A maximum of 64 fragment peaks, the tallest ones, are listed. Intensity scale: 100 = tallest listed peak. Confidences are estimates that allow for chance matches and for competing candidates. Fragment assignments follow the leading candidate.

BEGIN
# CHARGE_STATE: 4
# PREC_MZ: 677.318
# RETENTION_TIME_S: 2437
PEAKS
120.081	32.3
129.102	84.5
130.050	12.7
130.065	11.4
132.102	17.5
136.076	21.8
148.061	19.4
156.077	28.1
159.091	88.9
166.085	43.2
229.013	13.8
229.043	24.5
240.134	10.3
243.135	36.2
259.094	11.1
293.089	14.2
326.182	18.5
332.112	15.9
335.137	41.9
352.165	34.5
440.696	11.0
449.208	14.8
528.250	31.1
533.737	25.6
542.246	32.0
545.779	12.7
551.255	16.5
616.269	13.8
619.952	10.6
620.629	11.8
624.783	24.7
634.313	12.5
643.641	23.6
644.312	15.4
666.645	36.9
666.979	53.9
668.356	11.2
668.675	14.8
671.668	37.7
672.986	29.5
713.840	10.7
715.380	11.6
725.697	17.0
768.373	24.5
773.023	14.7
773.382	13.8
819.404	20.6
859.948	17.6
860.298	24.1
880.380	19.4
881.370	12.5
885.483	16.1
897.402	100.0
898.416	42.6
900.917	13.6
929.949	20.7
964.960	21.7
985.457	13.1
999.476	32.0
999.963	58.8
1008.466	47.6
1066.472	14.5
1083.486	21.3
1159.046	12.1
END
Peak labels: b20-NH3++ at 999.963, b20++ at 1008.466, y2-H2O at 243.135, b20-H2O++ at 999.476, b19+++ at 643.641, imm(Y) at 136.076, b19++ at 964.960, b16++ at 819.404, y1 at 132.102, b23+++ at 773.023, b17++ at 900.917, b23++ at 1159.046, b18+++ at 619.952, b2-H2O at 240.134
Best match: KESSPSGSKSQRYSGAYGASVSDEEL
Conf.: very likely
Modified residues: none | Bond coverage: 7 of 25 | From protein: MICOS complex subunit MIC19 (CHCHD3, Q9NX63) | Taxon: Homo sapiens | Neutral mass: 2705.243 Da | Order not fixed by the main ion series: K1-A16, V21-D23

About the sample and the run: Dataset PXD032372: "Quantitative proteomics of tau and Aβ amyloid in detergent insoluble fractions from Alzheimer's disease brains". The sample was obtained from Homo sapiens. Recorded for this sample: material: frontal cortex; clinical group: Alzheimer's disease. For digestion, Lys-N was used. Run on Orbitrap Eclipse, fragmented with HCD.